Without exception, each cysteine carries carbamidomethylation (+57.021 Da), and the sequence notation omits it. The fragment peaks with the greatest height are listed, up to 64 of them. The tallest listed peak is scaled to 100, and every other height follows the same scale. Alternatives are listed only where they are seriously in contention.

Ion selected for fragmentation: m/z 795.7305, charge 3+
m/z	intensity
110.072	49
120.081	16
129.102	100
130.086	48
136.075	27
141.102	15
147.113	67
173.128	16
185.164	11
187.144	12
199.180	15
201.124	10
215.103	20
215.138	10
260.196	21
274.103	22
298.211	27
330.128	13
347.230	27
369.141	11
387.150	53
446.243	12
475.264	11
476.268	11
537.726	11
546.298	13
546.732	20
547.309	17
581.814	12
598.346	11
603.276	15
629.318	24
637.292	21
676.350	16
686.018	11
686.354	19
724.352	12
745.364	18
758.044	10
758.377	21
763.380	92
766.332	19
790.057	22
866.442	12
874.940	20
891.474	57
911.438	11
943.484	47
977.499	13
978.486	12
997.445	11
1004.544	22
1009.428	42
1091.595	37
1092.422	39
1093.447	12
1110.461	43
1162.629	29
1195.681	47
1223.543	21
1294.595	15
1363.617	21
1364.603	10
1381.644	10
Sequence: [+42.0106]-ATDGLHENETLASLKSEAESLK
Match probability: 99%
Mods: acetylation on the N-terminus
Formula: C100H165N27O40
Mass error: -0.4 ppm
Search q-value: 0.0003
Annotated peaks:
* 147.113 = y1+ +K
* 260.196 = y2+ +L
* 347.230 = y3+ +S
* 476.268 = y4+ +E
* 547.309 = y5+ +A
* 676.350 = y6+ +E
* 763.380 = y7+ +S
* 891.474 = y8+ +K
* 446.243 = y8++
* 1004.544 = y9+ +L
* 1091.595 = y10+ +S
* 546.298 = y10++
* 1162.629 = y11+ +A
* 581.814 = y11++
* 874.940 = y16++
* 943.484 = y17++ +H
* 686.018 = y19+++ +GL
* 758.044 = y21+++ +TD
* 215.103 = b2+ +[+42.0106]-AT
* 330.128 = b3+ +D
* 387.150 = b4+ +G
* 637.292 = b6+ +LH
* 766.332 = b7+ +E
* 1009.428 = b9+ +NE
* 1110.461 = b10+ +T
* 1223.543 = b11+ +L
* 1294.595 = b12+ +A
* 1381.644 = b13+ +S
* 129.102 = y1-H2O+
* 130.086 = y1-NH3+
* 745.364 = y7-H2O+
* 866.442 = y16-NH3++
* 369.141 = b4-H2O+
* 1093.447 = b10-NH3+
* 546.732 = b10-H2O++
* 603.276 = b11-H2O++
* 1363.617 = b13-H2O+
* 1364.603 = b13-NH3+
* 911.438 = b17-NH3++
* 790.057 = precursor-NH3+++
* 173.128 = SL-CO internal
* 187.144 = TL-CO internal
* 201.124 = SL internal
* 215.138 = TL internal
* 274.103 = TDG internal
* 110.072 = immonium H
* 686.354 = y19+++ M+1
* 758.377 = y21+++ M+1

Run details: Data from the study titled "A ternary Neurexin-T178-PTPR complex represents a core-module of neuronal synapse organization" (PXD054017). The study covers Mus musculus and Rattus norvegicus. The peptides come from proteins digested with trypsin.